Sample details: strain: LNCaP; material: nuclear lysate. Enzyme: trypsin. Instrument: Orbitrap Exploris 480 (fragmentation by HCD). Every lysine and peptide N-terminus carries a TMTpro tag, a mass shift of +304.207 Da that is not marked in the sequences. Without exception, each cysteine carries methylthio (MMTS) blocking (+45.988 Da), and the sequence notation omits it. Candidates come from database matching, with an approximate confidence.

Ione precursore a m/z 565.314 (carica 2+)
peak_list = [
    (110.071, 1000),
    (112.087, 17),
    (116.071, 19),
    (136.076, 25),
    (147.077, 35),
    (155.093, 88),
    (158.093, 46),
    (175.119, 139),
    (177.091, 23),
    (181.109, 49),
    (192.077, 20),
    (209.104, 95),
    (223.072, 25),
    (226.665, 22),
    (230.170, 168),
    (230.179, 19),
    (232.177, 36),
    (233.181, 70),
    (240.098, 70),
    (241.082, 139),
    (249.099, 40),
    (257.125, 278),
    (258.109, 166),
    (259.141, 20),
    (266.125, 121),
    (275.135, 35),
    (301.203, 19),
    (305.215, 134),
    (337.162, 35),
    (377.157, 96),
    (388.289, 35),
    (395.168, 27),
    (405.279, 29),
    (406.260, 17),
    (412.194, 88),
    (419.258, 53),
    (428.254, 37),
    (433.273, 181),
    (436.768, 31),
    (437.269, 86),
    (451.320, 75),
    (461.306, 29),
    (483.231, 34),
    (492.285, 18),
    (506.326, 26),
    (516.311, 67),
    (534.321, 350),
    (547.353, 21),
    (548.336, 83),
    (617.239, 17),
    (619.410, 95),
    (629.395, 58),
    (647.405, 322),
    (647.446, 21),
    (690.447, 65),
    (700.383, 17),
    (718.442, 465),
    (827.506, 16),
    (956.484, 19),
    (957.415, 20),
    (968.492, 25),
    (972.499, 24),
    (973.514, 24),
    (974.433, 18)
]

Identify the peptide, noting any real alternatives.
QTIAHQQ, very high

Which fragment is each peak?
mz,ion
147.08,y(1)
275.14,y(2)
412.19,y(3)
483.23,y(4)
433.27,b(1)
534.32,b(2)
647.41,b(3)
718.44,b(4)
428.25,b(5)++
492.29,b(6)++
257.13,y(2)-H2O
258.11,y(2)-NH3
395.17,y(3)-NH3
516.31,b(2)-H2O
629.40,b(3)-H2O
405.28,a(1)
506.33,a(2)
619.41,a(3)
690.45,a(4)
181.11,int. AH-CO
209.10,int. AH
266.13,int. HQ
337.16,int. AHQ
110.07,imm. H
305.22,cleaved tag

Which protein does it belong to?
Poly(U)-binding-splicing factor PUF60 (PUF60, Q9UHX1), residues 86 to 92.

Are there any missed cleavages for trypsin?
No site was missed.

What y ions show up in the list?
y1, y2, y3 and y4.